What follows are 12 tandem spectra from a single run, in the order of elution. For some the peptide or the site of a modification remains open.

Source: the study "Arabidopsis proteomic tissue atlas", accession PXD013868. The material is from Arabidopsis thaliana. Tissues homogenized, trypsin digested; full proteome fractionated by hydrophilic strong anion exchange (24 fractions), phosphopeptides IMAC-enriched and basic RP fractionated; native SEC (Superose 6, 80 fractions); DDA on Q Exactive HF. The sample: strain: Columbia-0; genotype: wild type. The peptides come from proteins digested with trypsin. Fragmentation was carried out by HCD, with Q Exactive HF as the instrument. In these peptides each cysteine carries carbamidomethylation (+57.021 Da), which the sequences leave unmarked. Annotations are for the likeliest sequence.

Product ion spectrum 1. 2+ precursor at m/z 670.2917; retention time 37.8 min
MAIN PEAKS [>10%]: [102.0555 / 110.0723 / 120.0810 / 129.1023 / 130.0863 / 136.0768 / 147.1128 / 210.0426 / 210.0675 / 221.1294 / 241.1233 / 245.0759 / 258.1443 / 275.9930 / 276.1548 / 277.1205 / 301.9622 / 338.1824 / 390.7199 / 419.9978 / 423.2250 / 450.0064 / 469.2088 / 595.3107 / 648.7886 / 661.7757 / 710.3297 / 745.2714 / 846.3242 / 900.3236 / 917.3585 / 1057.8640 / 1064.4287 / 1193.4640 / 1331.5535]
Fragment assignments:
y1 +K	147.1128
y2 +E	276.1548
y3 +F	423.2250
y5 +TA	595.3107
y6 +D	710.3297
b6	745.2714
b7 +T	846.3242
b8 +A	917.3585
b9 +F	1064.4287
b10 +E	1193.4640
y1-18	129.1023
y1-17	130.0863
y2-18	258.1443
b8-17	900.3236
parent-17^2+	661.7757
ED internal	245.0759
FE internal	277.1205
imm(E)	102.0555
imm(F)	120.0810
Proposed peptide: [Carbamyl]-ERGEDDTAFEK
ID confidence: moderate, 70%

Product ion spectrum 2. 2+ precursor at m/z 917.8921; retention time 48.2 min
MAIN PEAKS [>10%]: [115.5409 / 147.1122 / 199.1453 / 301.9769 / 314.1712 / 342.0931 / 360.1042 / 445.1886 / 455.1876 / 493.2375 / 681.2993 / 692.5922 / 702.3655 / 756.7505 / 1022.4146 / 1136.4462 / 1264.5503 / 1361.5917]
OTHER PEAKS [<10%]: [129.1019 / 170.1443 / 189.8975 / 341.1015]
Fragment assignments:
y1 +K	147.1122
y4 +NMT	493.2375
y12	1264.5503
y13 +P	1361.5917
y13^2+	681.2993
b3 +EDD	360.1042
y1-18	129.1019
b3-18	342.0931
PGAND internal	455.1876
Proposed peptide: EDDLPGANDYGGHNMTK picked at isotope +1
ID confidence: high, 90%

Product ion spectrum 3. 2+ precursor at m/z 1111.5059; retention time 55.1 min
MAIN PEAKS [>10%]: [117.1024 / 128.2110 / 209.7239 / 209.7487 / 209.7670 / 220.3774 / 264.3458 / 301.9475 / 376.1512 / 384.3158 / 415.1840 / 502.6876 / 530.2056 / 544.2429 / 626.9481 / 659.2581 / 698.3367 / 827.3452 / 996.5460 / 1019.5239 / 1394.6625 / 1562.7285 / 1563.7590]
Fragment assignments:
y9	1019.5239
y12 +PYD	1394.6625
y14 +PA	1562.7285
b4	415.1840
b5 +D	530.2056
b6 +E	659.2581
b8 +PA	827.3452
PYD internal	376.1512
PAPYD internal	544.2429
Proposed peptide: GLDEDEPAPYDPTGQEMTKK picked at isotope +1
ID confidence: high, 90%

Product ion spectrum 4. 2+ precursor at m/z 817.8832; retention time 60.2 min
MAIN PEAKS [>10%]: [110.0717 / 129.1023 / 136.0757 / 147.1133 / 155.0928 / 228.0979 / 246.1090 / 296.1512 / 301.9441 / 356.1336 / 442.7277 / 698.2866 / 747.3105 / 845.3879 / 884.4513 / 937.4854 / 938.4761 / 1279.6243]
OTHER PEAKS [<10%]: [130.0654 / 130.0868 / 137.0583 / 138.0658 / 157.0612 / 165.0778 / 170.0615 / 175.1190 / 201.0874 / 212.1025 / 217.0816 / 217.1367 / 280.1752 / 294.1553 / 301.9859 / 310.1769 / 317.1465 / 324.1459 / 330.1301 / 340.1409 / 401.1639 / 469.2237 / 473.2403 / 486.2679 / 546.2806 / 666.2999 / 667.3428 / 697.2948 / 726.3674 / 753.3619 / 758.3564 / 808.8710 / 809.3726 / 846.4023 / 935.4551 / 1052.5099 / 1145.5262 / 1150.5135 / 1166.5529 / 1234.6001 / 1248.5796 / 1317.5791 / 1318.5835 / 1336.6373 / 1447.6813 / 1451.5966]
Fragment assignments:
y1 +K	147.1133
y2 +Y	310.1769
y3 +Y	473.2403
y8	937.4854
y9 +D	1052.5099
y10 +N	1166.5529
y11 +I	1279.6243
b2 +HW[Dioxidation]	356.1336
b3 +I	469.2237
b5 +ND	698.2866
y1-18	129.1023
y1-17	130.0868
parent-18^2+	808.8710
parent-17^2+	809.3726
imm(H)	110.0717
imm(Y)	136.0757
Proposed peptide: HW[Dioxidation]INDPNGPVYYK
ID confidence: high, 90%

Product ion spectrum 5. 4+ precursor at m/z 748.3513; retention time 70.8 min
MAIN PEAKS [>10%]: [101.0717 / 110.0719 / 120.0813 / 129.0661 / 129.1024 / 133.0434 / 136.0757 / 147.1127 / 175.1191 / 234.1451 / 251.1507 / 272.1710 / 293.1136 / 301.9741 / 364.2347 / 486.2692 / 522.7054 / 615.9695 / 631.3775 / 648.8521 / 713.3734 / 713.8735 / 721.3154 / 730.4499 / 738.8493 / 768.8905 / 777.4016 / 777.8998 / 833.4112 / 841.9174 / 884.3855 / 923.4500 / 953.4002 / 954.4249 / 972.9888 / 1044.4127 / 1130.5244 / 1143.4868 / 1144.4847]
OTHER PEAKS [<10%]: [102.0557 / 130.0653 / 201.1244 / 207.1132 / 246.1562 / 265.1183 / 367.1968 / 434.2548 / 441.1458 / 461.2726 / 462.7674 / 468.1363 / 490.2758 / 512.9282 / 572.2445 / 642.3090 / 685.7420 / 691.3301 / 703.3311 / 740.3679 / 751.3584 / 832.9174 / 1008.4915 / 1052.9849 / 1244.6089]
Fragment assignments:
y1 +K	147.1127
y2 +S	234.1451
y4 +NL	461.2726
y6 +GI	631.3775
y7 +V	730.4499
y8^2+ +H	434.2548
y9^2+ +G	462.7674
y12^2+ +DKE	648.8521
y13^2+ +E	713.3734
y14^2+ +Q	777.4016
y15^2+ +E	841.9174
y16^2+ +Y	923.4500
y16^3+	615.9695
y17^2+ +V	972.9888
b2 +GA	129.0661
b7	721.3154
b8 +Y	884.3855
b9 +C	1044.4127
b9^2+	522.7054
b10 +V	1143.4868
b10^2+	572.2445
y1-18	129.1024
y14-17^2+	768.8905
y15-18^2+	832.9174
y15-17^2+	833.4112
a2	101.0717
LS internal	201.1244
YE-28 internal	265.1183
YE internal	293.1136
imm(E)	102.0557
imm(H)	110.0719
imm(F)	120.0813
imm(C(cam))	133.0434
imm(Y)	136.0757
y13^2+ M+1	713.8735
y14^2+ M+1	777.8998
b10 M+1	1144.4847
Proposed peptide: GADDKSFYCVYEQEDKEGHVGINLSK picked at isotope +2
ID confidence: very high, 99%

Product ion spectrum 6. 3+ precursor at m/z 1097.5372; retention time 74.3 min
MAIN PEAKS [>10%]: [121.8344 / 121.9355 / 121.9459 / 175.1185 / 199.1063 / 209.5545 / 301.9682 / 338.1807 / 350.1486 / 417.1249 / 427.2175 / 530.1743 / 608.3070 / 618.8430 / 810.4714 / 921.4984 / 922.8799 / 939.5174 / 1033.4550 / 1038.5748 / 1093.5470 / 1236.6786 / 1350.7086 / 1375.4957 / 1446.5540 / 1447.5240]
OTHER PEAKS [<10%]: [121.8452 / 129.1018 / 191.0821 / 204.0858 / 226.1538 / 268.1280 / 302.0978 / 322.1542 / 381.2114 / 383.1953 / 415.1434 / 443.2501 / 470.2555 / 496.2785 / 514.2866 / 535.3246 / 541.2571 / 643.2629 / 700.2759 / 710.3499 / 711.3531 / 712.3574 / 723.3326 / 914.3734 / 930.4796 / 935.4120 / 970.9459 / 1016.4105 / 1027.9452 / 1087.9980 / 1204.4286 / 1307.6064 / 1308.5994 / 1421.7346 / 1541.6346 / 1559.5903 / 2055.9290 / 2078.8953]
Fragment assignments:
y7	810.4714
y8 +E	939.5174
y8^2+	470.2555
y9 +V	1038.5748
y11 +PT	1236.6786
y11^2+	618.8430
y12 +N	1350.7086
b4	443.2501
b5 +A	514.2866
b18^2+	935.4120
b19^2+ +A	970.9459
b20^2+ +N	1027.9452
y1-18	129.1018
y8-18	921.4984
b5-18	496.2785
N[Deamidated]GE internal	302.0978
N[Deamidated]GED internal	417.1249
PTVE internal	427.2175
PPQLV internal	535.3246
Proposed peptide: LDLTAPKDPNETSN[Deamidated]GEDAANPTVEPPQLVEK
ID confidence: moderate, 65%
Other contenders: LDLTAPKDPN[Deamidated]ETSNGEDAANPTVEPPQLVEK (very low, 10%)
Localization is not certain.

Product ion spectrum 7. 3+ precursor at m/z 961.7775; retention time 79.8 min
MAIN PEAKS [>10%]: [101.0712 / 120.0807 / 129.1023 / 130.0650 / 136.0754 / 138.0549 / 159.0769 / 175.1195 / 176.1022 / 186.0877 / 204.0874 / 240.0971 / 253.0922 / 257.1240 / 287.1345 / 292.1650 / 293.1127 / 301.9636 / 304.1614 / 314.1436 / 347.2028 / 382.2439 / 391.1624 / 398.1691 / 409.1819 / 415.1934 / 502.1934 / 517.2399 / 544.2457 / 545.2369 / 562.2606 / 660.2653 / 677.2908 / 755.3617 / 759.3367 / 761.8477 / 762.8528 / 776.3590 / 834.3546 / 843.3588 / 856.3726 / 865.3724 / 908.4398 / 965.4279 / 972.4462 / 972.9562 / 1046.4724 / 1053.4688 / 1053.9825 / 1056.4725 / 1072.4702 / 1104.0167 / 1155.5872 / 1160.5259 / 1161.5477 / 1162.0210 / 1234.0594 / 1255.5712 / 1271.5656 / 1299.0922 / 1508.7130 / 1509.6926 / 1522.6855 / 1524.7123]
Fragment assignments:
y1 +R	175.1195
y3 +TA	347.2028
y9	1072.4702
y11 +AQ	1271.5656
y14 +PGV	1524.7123
y14^2+	762.8528
y16^2+ +YK	908.4398
y17^2+ +E	972.9562
y19^2+ +VY	1104.0167
y20^2+ +D	1161.5477
y22^2+ +QF	1299.0922
b2 +TG	159.0769
b3 +Q	287.1345
b4 +Q	415.1934
b5 +F	562.2606
b6 +D	677.2908
b7 +V	776.3590
b4-17	398.1691
b5-18	544.2457
b5-17	545.2369
b6-17	660.2653
b7-17	759.3367
GQ internal	186.0877
QQ internal	257.1240
YK internal	292.1650
YE internal	293.1127
GQQ internal	314.1436
KPGV internal	382.2439
QFD internal	391.1624
imm(Q)	101.0712
imm(F)	120.0807
imm(Y)	136.0754
Proposed peptide: TGQQFDVYEYKPGVAQGGTYEW[Dioxidation]TAR
ID confidence: moderate, 80%

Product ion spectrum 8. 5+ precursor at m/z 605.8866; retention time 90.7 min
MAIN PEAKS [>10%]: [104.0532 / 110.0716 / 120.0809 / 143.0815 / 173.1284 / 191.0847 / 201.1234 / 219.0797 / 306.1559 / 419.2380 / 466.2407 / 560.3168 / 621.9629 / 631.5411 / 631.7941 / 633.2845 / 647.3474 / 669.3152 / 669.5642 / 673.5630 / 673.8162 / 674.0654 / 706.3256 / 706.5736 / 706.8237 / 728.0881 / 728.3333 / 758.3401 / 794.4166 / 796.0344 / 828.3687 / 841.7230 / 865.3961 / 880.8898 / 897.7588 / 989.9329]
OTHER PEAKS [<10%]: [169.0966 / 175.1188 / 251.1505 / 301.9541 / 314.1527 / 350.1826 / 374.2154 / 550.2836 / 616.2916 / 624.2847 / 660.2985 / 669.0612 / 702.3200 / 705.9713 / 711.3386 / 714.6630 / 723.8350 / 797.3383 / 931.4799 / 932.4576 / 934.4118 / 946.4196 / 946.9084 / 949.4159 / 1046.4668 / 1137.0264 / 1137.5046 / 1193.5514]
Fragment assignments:
y1 +R	175.1188
y3 +AQ	374.2154
y5 +SV	560.3168
y6 +S	647.3474
y7 +F	794.4166
y8 +H	931.4799
y8^2+	466.2407
y16^3+	621.9629
y17^3+ +D	660.2985
y18^3+ +Y	714.6630
y19^3+ +M	758.3401
y20^3+ +L	796.0344
y21^3+ +H	841.7230
y22^3+ +A	865.3961
y23^3+ +P	897.7588
b2 +IS	201.1234
b18^2+	1046.4668
b3-18	314.1527
a2	173.1284
PA internal	169.0966
SM-28 internal	191.0847
SM internal	219.0797
HL internal	251.1505
PAH internal	306.1559
PAHL internal	419.2380
PAHLM internal	550.2836
imm(M)	104.0532
imm(H)	110.0716
imm(F)	120.0809
Proposed peptide: ISMPAHLMYDGRDDNLFDHFSSVAQR picked at isotope +3
ID confidence: high, 85%
Other contenders: ISMPAHLMYDGRDDN[Deamidated]LFDHFSSVAQR picked at isotope +2 (very low, 10%)
The extra dalton could be deamidation or an isotope peak.

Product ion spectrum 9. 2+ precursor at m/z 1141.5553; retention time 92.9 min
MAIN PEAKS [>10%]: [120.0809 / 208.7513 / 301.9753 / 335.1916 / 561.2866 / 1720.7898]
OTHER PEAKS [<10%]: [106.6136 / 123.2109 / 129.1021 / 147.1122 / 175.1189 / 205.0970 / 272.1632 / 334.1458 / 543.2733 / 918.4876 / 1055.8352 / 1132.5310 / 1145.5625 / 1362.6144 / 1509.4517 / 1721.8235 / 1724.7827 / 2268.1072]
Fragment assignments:
y1 +K	147.1122
y3 +TS	335.1916
y5 +PE	561.2866
y8 +PFL	918.4876
b2 +GF	205.0970
y1-18	129.1021
y5-18	543.2733
imm(F)	120.0809
Proposed peptide: GFEEFEVSHSVNPFLPETSK picked at isotope +2
ID confidence: high, 85%

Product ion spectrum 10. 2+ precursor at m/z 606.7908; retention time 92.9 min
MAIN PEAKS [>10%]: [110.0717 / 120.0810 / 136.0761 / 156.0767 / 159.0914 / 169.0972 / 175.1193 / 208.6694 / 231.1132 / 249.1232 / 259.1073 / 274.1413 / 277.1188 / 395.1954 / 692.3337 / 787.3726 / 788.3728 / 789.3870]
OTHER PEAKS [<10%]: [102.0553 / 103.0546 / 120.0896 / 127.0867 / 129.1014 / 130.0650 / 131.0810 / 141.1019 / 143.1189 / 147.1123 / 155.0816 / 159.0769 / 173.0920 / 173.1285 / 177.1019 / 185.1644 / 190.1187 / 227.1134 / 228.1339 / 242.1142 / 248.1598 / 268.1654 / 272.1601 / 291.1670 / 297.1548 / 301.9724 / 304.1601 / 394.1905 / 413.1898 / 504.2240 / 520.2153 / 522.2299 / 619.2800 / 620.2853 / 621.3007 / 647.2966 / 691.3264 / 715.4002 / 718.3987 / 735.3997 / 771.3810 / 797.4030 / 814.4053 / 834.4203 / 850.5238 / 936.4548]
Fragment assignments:
y1 +R	175.1193
y2 +E	304.1601
y3 +W[Dioxidation]	522.2299
y4 +V	621.3007
y5 +A	692.3337
y6 +P	789.3870
y6^2+	395.1954
y7 +F	936.4548
b2 +EF	277.1188
y3-18	504.2240
y6-18	771.3810
b2-18	259.1073
a1	102.0553
a2	249.1232
PA-28 internal	141.1019
PA internal	169.0972
PAV internal	268.1654
imm(F)	120.0810
imm(W)	159.0914
Proposed peptide: EFFPAVW[Dioxidation]ER
ID confidence: high, 90%

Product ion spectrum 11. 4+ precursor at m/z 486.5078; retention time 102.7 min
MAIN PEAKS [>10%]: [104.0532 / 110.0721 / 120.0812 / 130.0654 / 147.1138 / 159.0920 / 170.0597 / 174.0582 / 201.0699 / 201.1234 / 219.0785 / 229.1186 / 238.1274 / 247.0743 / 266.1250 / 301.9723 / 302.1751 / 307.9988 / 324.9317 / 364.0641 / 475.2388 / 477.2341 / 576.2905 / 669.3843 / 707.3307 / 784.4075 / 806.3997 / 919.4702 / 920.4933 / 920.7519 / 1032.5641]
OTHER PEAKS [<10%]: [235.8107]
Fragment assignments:
y3 +HYR	475.2388
y3^2+	238.1274
y4 +T	576.2905
y5 +M	707.3307
y6 +V	806.3997
y7 +L	919.4702
y8 +I	1032.5641
b2 +MD	247.0743
a2	219.0785
imm(M)	104.0532
imm(H)	110.0721
Proposed peptide: MDLTAIHQILVMTHYR picked at isotope +1
ID confidence: high, 90%

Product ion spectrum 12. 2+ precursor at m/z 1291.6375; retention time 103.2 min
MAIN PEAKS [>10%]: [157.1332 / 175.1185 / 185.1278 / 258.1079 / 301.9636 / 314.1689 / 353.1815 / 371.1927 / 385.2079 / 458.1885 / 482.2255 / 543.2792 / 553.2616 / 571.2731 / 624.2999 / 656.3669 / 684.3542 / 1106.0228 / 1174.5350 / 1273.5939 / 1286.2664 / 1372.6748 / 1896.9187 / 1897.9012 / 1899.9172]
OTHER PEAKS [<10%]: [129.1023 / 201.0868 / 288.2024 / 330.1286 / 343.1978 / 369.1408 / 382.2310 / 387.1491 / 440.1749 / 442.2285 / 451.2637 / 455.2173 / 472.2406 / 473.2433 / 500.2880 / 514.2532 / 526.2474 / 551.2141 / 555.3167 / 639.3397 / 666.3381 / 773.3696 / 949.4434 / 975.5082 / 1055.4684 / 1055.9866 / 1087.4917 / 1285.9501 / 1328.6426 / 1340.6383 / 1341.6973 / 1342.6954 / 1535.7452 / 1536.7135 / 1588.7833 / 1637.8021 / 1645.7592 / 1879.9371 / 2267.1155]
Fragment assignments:
y1 +R	175.1185
y2 +L	288.2024
y3 +Y	451.2637
y9	1087.4917
y10 +S	1174.5350
y11 +V	1273.5939
y12 +V	1372.6748
y13 +Y	1535.7452
y16 +PYT	1896.9187
y20	2267.1155
b2 +AI	185.1278
b3 +E	314.1689
b4 +A	385.2079
b5 +E	514.2532
b6 +G	571.2731
b7 +I	684.3542
b6-18	553.2616
b7-18	666.3381
a2	157.1332
a6	543.2792
EA internal	201.0868
AEG internal	258.1079
EAE internal	330.1286
AEGI internal	371.1927
EAEG internal	387.1491
PYTYV internal	624.2999
Proposed peptide: AIEAEGIPYTYVVSNCSAGFYLR picked at isotope +2
ID confidence: very high, 99%